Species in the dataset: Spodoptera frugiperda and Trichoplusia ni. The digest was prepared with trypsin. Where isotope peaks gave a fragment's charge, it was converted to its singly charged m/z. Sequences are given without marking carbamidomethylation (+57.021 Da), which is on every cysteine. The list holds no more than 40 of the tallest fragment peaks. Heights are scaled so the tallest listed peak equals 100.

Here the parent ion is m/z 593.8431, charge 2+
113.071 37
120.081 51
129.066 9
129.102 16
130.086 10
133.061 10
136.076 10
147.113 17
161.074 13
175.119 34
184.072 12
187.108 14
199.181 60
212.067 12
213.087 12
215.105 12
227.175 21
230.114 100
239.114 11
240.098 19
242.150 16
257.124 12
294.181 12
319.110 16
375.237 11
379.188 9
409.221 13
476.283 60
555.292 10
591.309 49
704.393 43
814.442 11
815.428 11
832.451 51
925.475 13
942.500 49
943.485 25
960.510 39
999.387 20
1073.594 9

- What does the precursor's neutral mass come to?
  1185.672 Da. Working: subtract the proton mass 1.00728 from the m/z, then multiply by 2.

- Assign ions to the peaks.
  175.119 y1, 199.181 a2, 227.175 b2, 242.150 int LQ, 257.124 int QQ, 375.237 y3, 476.283 y4, 591.309 y5, 704.393 y6, 814.442 y7-H2O, 815.428 y7-NH3, 832.451 y7, 942.500 y8-H2O, 943.485 y8-NH3, 960.510 y8, 1073.594 y9

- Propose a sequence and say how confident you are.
  ILQQIDTSIR, probability 0.99

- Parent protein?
  Eukaryotic initiation factor 4A (LOC118273207, A0A2H1WDX4, Spodoptera frugiperda), residues 106 to 115.

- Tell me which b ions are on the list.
  b2.

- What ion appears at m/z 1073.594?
  m/z 1073.594 is due to y9, that is, the last 9 residues (LQQIDTSIR), charge 1+.